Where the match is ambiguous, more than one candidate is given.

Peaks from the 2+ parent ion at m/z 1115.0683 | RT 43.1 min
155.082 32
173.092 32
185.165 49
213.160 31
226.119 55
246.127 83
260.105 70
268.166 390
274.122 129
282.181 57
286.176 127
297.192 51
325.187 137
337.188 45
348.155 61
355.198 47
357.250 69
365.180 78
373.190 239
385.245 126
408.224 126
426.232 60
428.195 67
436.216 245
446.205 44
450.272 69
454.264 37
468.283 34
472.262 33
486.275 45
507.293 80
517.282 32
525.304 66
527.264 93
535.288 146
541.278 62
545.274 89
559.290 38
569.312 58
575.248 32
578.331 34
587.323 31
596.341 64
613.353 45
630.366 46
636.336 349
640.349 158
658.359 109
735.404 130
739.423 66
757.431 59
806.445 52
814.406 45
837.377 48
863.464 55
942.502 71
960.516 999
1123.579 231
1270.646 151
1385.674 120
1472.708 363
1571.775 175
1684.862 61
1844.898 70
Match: ATLVC(cam)LVSDFYPGAVTVAW(diox)K 0.90
PTMs: carbamidomethylation on C5 and dioxidation on W19; Precursor error: +1.5 ppm; Matched intensity: 84%; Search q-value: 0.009; Measured neutral mass: 2228.122 Da; Residues whose order the peaks leave open: A1-T2, W19-K20
Assigned peaks:
  365.180 y2+
  436.216 y3+
  535.288 y4+
  636.336 y5+
  735.404 y6+
  806.445 y7+
  863.464 y8+
  960.516 y9+
  1123.579 y10+
  1270.646 y11+
  1385.674 y12+
  1472.708 y13+
  1571.775 y14+
  1684.862 y15+
  1844.898 y16+
  173.092 b2+
  286.176 b3+
  385.245 b4+
  545.274 b5+
  658.359 b6+
  757.431 b7+
  348.155 y2-NH3+
  942.502 y9-H2O+
  155.082 b2-H2O+
  268.166 b3-H2O+
  527.264 b5-H2O+
  640.349 b6-H2O+
  739.423 b7-H2O+
  357.250 a4+
  517.282 a5+
  630.366 a6+
  185.165 internal LV-CO
  213.160 internal LV
  226.119 internal PGA
  246.127 internal C(cam)L-CO
  260.105 internal VC(cam)
  274.122 internal C(cam)L
  325.187 internal PGAV
  373.190 internal LVC(cam)
  426.232 internal PGAVT
  472.262 internal VC(cam)LV
  486.275 internal LVC(cam)L
  525.304 internal PGAVTV

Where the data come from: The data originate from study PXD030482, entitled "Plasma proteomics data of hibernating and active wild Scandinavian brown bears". This one is from Ursus arctos arctos. Sample details: material: blood plasma (EDTA); extract: 50K MWCO filter permeate. Proteins were proteolysed with trypsin. Acquisition details: instrument Q Exactive HF, fragmentation HCD.